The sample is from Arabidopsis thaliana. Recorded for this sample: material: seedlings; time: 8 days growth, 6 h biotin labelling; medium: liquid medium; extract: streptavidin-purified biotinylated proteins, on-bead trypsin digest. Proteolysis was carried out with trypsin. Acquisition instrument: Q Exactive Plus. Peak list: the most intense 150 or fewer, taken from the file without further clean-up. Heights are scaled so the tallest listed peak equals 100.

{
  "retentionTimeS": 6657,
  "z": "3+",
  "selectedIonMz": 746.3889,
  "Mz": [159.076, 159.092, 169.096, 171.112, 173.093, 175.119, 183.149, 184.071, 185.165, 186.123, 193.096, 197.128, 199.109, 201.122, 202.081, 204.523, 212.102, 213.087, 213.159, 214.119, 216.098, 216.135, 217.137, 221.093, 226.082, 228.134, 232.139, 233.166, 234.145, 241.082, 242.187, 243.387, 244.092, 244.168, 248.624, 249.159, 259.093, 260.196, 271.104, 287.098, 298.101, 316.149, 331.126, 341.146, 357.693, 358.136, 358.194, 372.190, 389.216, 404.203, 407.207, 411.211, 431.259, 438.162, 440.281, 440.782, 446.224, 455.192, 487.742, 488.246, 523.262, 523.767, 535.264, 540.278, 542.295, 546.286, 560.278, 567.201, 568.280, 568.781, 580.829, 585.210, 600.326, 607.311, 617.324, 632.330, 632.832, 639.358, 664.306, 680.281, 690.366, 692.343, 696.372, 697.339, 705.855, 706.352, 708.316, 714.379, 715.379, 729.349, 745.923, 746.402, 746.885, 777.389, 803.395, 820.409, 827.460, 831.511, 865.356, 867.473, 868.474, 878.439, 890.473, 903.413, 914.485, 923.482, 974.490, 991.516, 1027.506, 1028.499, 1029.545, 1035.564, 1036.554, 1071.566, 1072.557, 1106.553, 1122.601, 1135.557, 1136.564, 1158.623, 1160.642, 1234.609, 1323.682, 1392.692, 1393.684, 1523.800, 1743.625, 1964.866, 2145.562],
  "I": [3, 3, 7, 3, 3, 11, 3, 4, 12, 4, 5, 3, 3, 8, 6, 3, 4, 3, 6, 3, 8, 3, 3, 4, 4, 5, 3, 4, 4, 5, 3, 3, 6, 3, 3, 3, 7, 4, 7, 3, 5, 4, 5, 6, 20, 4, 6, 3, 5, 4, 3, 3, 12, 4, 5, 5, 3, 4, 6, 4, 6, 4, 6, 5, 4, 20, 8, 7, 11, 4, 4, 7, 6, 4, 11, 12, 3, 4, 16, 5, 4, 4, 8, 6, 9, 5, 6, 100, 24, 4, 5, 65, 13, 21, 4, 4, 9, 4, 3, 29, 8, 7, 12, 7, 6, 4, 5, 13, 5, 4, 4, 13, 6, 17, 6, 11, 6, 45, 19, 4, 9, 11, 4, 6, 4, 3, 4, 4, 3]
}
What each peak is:
* 260.20 = y2
* 431.26 = y4
* 216.14 = y4²⁺
* 546.29 = y5
* 617.32 = y6
* 714.38 = y7
* 357.69 = y7²⁺
* 827.46 = y8
* 914.49 = y9
* 389.22 = b3
* 639.36 = b5
* 867.47 = b7
* 1035.56 = b9
* 1122.60 = b10
* 1323.68 = b12
* 705.86 = b13²⁺
* 1523.80 = b14
* 242.19 = y2-H2O
* 697.34 = y7-NH3
* 1036.55 = y20-H2O²⁺
* 372.19 = b3-NH3
* 1392.69 = b13-H2O
* 233.17 = a2
* 244.09 = int. AN(deam)G
* 287.10 = int. N(deam)GN
* 341.15 = int. PAN(deam)G
* 358.14 = int. AN(deam)GN
* 455.19 = int. PAN(deam)GN
* 358.19 = y7²⁺ M+1
* 706.35 = b13²⁺ M+1
* 715.38 = y7 M+1
* 868.47 = b7 M+1
* 1393.68 = b13-H2O M+1
Candidate sequences:
#1 FLQLHLDPASSNSLPAN(deam)GNIK	99%
Mods: deamidation on N17
Chemical formula: C99H157N27O32
Monoisotopic mass: 2236.1488 Da
Precursor error: -1.8 ppm
Share of listed intensity explained: 35%
Bonds covered: 12 of 20